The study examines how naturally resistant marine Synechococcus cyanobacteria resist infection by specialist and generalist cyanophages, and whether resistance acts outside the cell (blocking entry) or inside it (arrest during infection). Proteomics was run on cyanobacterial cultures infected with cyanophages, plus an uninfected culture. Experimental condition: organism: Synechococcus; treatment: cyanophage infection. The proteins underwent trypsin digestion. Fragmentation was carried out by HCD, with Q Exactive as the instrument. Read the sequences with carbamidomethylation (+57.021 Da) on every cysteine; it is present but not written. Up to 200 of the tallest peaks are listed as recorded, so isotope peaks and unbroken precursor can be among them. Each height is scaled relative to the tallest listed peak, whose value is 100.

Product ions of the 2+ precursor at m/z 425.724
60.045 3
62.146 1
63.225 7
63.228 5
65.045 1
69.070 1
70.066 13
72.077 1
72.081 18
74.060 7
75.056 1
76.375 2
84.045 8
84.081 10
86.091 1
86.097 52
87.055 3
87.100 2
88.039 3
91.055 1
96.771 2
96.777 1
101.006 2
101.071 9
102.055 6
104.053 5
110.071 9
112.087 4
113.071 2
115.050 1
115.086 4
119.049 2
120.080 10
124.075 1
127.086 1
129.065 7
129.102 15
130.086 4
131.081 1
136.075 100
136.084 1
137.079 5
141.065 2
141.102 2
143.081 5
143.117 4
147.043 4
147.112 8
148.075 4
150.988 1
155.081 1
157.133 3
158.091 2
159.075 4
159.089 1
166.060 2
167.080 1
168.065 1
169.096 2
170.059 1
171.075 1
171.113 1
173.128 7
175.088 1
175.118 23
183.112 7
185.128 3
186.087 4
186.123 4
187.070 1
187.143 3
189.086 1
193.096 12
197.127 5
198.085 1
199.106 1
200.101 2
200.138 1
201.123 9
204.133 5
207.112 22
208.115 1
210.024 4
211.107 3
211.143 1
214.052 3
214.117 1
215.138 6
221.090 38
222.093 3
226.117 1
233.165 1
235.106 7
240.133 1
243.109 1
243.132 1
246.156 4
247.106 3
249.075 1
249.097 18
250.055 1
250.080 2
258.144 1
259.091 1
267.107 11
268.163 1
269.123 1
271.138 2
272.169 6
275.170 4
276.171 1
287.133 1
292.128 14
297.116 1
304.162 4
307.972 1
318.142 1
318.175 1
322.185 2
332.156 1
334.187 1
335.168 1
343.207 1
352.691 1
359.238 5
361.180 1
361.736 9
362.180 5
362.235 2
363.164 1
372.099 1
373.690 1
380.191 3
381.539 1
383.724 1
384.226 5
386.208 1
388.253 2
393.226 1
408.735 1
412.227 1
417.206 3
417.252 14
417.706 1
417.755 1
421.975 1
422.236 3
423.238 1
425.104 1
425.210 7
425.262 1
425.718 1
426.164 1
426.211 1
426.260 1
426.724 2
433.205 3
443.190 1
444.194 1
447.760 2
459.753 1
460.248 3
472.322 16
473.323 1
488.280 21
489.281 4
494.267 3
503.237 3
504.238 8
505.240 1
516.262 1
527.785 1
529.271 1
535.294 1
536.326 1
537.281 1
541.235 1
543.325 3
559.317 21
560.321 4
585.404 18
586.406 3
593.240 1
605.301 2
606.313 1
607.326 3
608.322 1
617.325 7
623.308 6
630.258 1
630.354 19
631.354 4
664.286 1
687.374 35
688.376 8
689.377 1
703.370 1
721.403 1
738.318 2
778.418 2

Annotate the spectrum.
m/z 84.045: immonium E-H2O
m/z 86.097: immonium L/I
m/z 87.100: immonium L/I M+1
m/z 101.071: internal-GA-CO
m/z 102.055: immonium E
m/z 112.087: immonium R-NH3
m/z 115.086: internal-AA-CO
m/z 129.065: internal-GA
m/z 136.075: immonium Y
m/z 137.079: immonium Y M+1
m/z 143.081: internal-AA
m/z 157.133: internal-AL-CO
m/z 158.091: y1-NH3
m/z 175.118: y1
m/z 185.128: internal-AL
m/z 193.096: a2
m/z 200.101: internal-GAA
m/z 214.117: internal-AAA
m/z 215.138: internal-LE-CO
m/z 221.090: b2
m/z 222.093: b2 M+1
m/z 243.132: internal-LE
m/z 271.138: internal-GAAA
m/z 287.133: y2-NH3
m/z 292.128: b3
m/z 304.162: y2
m/z 335.168: a4
m/z 363.164: b4
m/z 417.206: prec-NH3++
m/z 417.706: prec-NH3++ M+1
m/z 488.280: y4
m/z 489.281: y4 M+1
m/z 529.271: b6-H2O
m/z 559.317: y5
m/z 560.321: y5 M+1
m/z 630.354: y6
m/z 631.354: y6 M+1
m/z 687.374: y7
m/z 688.376: y7 M+1
m/z 689.377: y7 M+2

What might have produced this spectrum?
YGAAALER
P(correct): 0.99
Also possible: none close
Apparently also in the isolation window: SFIADGNK (2+, m/z 426.21): y1 147.112, b2 235.106, y3 318.175, y4 433.205, y5 504.238, y6 617.325